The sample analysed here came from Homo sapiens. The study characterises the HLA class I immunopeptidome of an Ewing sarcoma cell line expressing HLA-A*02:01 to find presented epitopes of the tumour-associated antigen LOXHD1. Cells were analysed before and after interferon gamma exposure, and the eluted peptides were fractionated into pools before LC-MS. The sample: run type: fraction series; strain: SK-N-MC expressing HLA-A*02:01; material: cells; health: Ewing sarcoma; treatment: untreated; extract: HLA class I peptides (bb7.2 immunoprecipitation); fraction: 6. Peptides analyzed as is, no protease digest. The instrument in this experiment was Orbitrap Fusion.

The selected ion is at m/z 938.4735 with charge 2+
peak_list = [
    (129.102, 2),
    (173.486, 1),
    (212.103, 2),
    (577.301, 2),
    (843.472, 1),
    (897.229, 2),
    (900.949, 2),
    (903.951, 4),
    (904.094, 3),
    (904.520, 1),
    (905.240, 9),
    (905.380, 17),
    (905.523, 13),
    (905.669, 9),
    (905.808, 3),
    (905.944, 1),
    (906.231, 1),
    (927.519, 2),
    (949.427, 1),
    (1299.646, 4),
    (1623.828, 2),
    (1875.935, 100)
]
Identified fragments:
m/z 1875.935: parent
m/z 1299.646: b13
m/z 577.301: y5
m/z 1623.828: b16
m/z 927.519: b9
m/z 949.427: y9
Leading candidate: ALKEGDVTIGEDAPNLSF
Conf.: toss-up
Alternatives: none